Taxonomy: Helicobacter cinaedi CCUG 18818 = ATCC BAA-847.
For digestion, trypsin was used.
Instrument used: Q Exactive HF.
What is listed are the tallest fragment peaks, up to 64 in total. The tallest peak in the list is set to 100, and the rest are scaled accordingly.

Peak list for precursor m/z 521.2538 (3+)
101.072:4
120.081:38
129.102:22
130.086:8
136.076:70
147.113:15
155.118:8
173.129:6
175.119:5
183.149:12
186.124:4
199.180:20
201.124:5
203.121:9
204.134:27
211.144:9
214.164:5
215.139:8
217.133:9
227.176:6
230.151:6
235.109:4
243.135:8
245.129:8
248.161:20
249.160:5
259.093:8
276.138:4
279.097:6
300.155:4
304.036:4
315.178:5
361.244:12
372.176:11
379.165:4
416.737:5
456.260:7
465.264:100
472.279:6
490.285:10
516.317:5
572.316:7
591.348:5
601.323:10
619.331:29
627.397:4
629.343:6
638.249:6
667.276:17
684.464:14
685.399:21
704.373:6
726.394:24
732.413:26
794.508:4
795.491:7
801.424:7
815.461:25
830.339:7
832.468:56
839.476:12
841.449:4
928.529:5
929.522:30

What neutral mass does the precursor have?
Computed: 1560.740 Da. Method: (m/z − 1.00728) × 3.

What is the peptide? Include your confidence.
M(ox)KEDFYLEELTK (prob. 99%)

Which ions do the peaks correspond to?
120.081 (imm(F)) | 129.102 (y1-18) | 130.086 (y1-17) | 136.076 (imm(Y)) | 147.113 (y1) | 230.151 (y2-18) | 248.161 (y2) | 276.138 (b2) | 361.244 (y3) | 372.176 (int LEE) | 472.279 (y4-18) | 490.285 (y4) | 601.323 (y5-18) | 619.331 (y5) | 667.276 (b5) | 732.413 (y6) | 830.339 (b6)

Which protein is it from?
ADP/GDP-polyphosphate phosphotransferase (ppk2, A0AAI8MHA8), residues 29 to 40.